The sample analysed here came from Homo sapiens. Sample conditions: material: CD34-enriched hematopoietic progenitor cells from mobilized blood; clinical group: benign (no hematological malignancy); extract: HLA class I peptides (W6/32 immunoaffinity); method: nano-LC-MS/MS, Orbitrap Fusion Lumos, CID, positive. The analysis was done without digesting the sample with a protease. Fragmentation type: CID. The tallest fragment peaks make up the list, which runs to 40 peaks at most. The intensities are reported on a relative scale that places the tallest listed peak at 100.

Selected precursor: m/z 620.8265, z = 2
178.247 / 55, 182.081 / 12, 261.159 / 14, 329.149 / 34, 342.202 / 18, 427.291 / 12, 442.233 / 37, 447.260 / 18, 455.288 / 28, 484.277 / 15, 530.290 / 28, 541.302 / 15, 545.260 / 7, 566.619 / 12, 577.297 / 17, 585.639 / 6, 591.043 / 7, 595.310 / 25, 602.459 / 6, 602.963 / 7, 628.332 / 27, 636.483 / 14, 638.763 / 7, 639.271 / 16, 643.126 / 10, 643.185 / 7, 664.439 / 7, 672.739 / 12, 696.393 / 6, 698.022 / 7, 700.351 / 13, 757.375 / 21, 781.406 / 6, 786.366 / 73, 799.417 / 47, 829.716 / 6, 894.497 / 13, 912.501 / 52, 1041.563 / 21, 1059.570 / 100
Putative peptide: LSSPVESVLFY - 99%
Elemental formula: C59H89N11O18 | Calculated mass: 1239.6387 Da | Backbone bonds with an ion: 6 of 10 | Organism: Homo sapiens | Observed mass: 1239.638 Da | Stretches of unproven order: L1-V5
Marked peaks:
182.081  y1
329.149  y2
442.233  y3
541.302  y4
628.332  y5
757.375  y6
484.277  b5
700.351  b7
799.417  b8
912.501  b9
1059.570  b10
595.310  b6-H2O
781.406  b8-H2O
894.497  b9-H2O
1041.563  b10-H2O
261.159  internal LF
447.260  internal SVLF